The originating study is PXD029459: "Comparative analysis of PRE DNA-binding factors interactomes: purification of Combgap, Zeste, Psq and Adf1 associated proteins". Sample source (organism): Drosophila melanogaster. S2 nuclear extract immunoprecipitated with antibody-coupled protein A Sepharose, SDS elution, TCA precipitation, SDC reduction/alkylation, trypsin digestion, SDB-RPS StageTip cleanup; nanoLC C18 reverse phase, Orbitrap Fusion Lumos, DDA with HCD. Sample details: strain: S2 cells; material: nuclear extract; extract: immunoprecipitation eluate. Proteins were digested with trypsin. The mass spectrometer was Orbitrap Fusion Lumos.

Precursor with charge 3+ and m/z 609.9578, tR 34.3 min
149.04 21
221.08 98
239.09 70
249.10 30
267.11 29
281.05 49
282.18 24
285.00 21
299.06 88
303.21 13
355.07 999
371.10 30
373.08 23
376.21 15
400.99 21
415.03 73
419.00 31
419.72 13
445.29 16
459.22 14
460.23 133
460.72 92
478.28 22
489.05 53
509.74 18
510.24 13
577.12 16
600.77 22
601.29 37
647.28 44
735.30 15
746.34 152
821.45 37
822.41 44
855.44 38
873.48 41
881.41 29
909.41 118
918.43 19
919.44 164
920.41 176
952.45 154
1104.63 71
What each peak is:
* 376.21 = y(4)
* 460.23 = y(9)^2
* 647.28 = b(5)
* 746.34 = b(6)
* 822.41 = y(8)
* 881.41 = a(7)
* 909.41 = b(7)
* 919.44 = y(9)
Top hit: DYRPDVYPDM(ox)AIAASK
Estimated confidence: fairly high, 90%
Competing matches: none
Formula: C80H122N20O27S
Monoisotopic mass: 1826.8509 Da
Precursor mass error: +0.4 ppm
Explained intensity: 22%
Backbone bonds with an ion: 5 of 15
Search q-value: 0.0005
From protein: RE57978p (Dmel\CG18528, Q9VC87)
Protein positions: 446-461
Measured neutral mass: 1826.852 Da